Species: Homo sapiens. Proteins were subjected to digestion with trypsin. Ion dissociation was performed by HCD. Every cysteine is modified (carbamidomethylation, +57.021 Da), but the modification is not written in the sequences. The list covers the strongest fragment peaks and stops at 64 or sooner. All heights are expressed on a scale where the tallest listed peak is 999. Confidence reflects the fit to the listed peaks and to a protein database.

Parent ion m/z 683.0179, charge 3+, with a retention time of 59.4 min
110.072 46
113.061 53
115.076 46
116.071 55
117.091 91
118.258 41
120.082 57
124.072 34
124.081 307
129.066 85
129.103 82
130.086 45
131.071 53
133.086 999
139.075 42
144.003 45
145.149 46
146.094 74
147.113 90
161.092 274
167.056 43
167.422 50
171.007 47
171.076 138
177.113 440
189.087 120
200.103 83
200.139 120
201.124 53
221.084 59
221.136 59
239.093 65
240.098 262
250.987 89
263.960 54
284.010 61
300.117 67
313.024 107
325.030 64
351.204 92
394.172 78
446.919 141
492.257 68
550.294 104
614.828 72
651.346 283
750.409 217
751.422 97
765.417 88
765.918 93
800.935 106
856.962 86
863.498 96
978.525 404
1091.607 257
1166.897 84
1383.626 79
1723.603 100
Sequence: TSEQATVTHLDIVTAQGFK isolated at M+1
Match probability: 75%
Other candidates: TSEQ(+0.98)ATVTHLDIVTAQGFK 15%
Either deamidation, or the instrument picked a heavier isotope.
From protein: Zinc finger and BTB domain-containing protein 46 (ZBTB46, Q86UZ6)
Location: 66-84
Precursor neutral mass: 2046.032 Da (M+1 peak)
Fragment matches under the best match: Imm-H = 110.072, Imm-F = 120.082, y1-H2O+ = 129.103, y1-NH3+ = 130.086, y1+ = 147.113, a2+ = 161.092, b2-H2O+ = 171.076, b2+ = 189.087, b3-H2O+ = 300.117, y3+ = 351.204, y5+ = 550.294, y11++ = 614.828, y6+ = 651.346, y7+ = 750.409, y14++ = 765.417, y14++ isotope = 765.918, y15++ = 800.935, y8+ = 863.498, y9+ = 978.525, y10+ = 1091.607